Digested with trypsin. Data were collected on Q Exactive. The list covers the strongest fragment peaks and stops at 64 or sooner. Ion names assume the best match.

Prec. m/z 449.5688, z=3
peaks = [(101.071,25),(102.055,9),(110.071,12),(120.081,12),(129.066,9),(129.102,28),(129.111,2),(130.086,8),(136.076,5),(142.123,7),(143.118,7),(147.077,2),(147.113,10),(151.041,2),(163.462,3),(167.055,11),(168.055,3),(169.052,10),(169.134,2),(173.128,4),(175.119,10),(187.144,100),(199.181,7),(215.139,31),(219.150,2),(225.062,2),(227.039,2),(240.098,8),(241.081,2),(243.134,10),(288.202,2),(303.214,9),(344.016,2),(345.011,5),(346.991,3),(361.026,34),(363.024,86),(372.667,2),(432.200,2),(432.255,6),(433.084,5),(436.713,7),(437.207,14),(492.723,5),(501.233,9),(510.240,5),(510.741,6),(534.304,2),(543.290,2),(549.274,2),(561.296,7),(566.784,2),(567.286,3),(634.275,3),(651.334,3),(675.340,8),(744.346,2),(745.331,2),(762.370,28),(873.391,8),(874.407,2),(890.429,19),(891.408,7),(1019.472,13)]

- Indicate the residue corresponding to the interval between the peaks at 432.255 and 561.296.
  The spacing comes out at 129.041. That corresponds to glutamate (E), residue mass 129.043.

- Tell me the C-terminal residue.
  K, lysine.

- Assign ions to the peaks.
  101.071 [Imm-Q], 102.055 [Imm-E], 129.102 [y1-H2O], 130.086 [y1-NH3], 147.113 [y1], 187.144 [a2], 215.139 [b2], 243.134 [IE internal], 303.214 [y2], 432.255 [y3], 436.713 [y7-H2O++], 437.207 [y7-NH3++], 501.233 [y8-H2O++], 510.240 [y8++], 510.741 [y8++ isotope], 543.290 [y4-H2O], 561.296 [y4], 566.784 [y9++], 567.286 [y9++ isotope], 675.340 [y5], 762.370 [y6], 890.429 [y7], 1019.472 [y8]

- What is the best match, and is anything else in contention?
  TLIEQSNEERK
Posterior probability: 99%

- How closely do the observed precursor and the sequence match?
  The calculated m/z comes out at 449.5685, for an error of +0.6 ppm.